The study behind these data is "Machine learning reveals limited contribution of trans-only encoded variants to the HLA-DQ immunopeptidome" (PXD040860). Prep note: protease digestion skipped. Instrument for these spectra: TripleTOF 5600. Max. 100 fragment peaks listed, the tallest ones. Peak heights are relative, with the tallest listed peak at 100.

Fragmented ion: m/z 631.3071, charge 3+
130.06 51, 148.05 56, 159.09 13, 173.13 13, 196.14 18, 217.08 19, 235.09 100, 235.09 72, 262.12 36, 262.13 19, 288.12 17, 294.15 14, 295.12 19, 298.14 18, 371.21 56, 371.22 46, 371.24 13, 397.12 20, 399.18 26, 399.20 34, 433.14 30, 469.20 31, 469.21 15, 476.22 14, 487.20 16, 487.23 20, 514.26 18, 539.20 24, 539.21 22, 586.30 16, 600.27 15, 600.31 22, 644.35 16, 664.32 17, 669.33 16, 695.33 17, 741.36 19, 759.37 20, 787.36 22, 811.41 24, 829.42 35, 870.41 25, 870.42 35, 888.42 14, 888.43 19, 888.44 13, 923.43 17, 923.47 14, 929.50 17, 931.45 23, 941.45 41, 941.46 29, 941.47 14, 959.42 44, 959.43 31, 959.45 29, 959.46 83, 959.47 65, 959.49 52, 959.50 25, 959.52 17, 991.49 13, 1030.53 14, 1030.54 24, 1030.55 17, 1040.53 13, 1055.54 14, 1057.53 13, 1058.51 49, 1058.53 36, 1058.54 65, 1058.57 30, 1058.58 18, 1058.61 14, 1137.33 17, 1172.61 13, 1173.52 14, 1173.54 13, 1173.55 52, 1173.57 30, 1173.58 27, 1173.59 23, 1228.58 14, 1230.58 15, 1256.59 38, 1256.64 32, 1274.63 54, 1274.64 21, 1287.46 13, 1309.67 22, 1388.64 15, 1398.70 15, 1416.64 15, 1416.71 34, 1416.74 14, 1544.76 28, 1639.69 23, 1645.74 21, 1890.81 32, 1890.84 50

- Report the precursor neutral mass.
  1890.899 Da, which is the difference m/z − 1.00728 multiplied by 3.

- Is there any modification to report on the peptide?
  No, none to report.

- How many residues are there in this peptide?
  A total of 17 residues.

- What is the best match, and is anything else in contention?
  EDLRSWTAVDTAAQISE 99%

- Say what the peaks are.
  148.05 = y1; 235.09 = y2; 476.22 = y4; 514.26 = b4; 787.36 = b6; 888.42 = b7; 959.46 = b8; 1058.53 = b9; 1173.55 = b10; 1274.63 = b11; 1416.71 = b13; 1544.76 = b14; 829.42 = b15 2+; 600.31 = y6-H2O; 759.37 = y14-NH3 2+; 870.41 = b7-H2O; 941.45 = b8-H2O; 1040.53 = b9-H2O; 1256.59 = b11-H2O; 664.32 = b12-H2O 2+; 1398.70 = b13-H2O; 217.08 = a2; 931.45 = a8; 1030.53 = a9; 288.12 = int DTA; 159.09 = imm(W)